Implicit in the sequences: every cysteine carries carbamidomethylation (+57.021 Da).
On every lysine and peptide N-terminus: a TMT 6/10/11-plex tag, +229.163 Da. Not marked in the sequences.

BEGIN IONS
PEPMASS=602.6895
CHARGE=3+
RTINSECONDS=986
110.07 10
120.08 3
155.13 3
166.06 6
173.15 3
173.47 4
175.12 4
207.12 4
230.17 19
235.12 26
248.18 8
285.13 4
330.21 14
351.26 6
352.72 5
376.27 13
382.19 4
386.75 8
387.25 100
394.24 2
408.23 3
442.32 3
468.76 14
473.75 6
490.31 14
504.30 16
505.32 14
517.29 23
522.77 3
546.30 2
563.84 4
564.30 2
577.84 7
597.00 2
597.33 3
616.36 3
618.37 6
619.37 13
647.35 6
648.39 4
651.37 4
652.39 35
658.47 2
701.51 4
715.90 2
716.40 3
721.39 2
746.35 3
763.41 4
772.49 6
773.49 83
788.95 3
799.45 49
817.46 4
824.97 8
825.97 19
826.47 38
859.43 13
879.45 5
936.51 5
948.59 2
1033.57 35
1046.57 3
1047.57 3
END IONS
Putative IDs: {"AKDPHFFEK": "confident, 99%"}
Chemical formula: C77[13C]12H135N16[15N]3O20
Error: +1.2 ppm
Bonds covered: 7 of 8
From protein: Carbonic anhydrase (CTHT_0017790, G0S2M7)
Location: 30-38
Assigned peaks:
  110.07 immonium H
  120.08 immonium F
  207.12 internal-PH-28
  230.17 cleaved tag
  235.12 internal-PH
  285.13 internal-HF
  376.27 y1
  382.19 internal-PHF
  387.25 b3^2
  468.76 y5^2
  504.30 b5^2
  505.32 y2
  517.29 y6^2
  577.84 b6^2
  651.37 b7^2
  652.39 y3
  658.47 b2
  715.90 b8^2
  716.40 b8^2 isotope
  773.49 b3
  799.45 y4
  936.51 y5
  1033.57 y6

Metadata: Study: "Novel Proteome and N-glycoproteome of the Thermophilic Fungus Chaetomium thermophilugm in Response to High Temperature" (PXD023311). This sample is of Thermochaetoides thermophila origin. Recorded for this sample: strain: CGMCC 3.17990; material: mycelium; medium: CCM medium; time: 3 days growth; temperature: 30, 50 and 55 °C mixed in one TMT set; fraction: 9. Protease used: trypsin. The mass spectrometer used was Q Exactive Plus, with HCD as the fragmentation method.